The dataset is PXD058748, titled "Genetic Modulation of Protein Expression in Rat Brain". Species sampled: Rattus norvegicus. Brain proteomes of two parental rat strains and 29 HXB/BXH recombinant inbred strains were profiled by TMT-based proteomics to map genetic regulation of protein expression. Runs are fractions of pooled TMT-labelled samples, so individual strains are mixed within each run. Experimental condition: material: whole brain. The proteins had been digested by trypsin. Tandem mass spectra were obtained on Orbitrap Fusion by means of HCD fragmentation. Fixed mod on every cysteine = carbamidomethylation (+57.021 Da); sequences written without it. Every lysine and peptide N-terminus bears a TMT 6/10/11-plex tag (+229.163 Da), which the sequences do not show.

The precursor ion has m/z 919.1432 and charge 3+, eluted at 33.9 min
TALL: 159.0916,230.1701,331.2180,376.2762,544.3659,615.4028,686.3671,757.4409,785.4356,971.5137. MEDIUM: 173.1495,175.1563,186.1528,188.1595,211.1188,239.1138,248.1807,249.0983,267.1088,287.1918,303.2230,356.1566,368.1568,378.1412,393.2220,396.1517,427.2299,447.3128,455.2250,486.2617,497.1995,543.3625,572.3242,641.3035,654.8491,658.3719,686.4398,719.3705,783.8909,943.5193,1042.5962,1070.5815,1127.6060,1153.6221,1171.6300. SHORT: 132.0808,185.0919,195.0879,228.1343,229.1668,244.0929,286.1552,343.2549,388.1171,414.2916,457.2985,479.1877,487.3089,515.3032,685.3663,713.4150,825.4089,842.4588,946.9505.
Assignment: TPSGNVWVTHEEM[Oxidation]ENLAAPAK
Probability: 99%
Next best: none close
Backbone bonds with an ion: 16 of 20; Protein match: PTPRF interacting protein alpha 2 (Ppfia2, A0A8I6AM56); Taxon: Rattus norvegicus; Precursor neutral mass: 2754.408 Da; Residues whose order the peaks leave open: P2-S3, M13-L16
Fragment ions: 230.1701 = cleaved tag, 544.3659 = y3, 785.4356 = b6, 686.3671 = b5, 159.0916 = imm(W), 376.2762 = y1, 971.5137 = b7, 331.2180 = b1, 615.4028 = y4, 757.4409 = a6, 1070.5815 = b8, 239.1138 = internal TH, 303.2230 = a1, 686.4398 = y5, 658.3719 = a5, 447.3128 = y2, 368.1568 = internal THE, 1171.6300 = b9, 943.5193 = a7, 356.1566 = internal PSGN, 267.1088 = internal HE, 783.8909 = b12++, 455.2250 = internal PSGNV, 572.3242 = b4, 378.1412 = internal HEE-H2O, 249.0983 = internal HE-H2O, 719.3705 = b11++, 396.1517 = internal HEE, 1153.6221 = b9-H2O, 497.1995 = internal THEE, 211.1188 = internal TH-CO, 641.3035 = internal PSGNVW, 654.8491 = b10++, 228.1343 = internal NL, 515.3032 = b3, 244.0929 = internal EN, 185.0919 = internal PS, 487.3089 = a3, 286.1552 = internal VW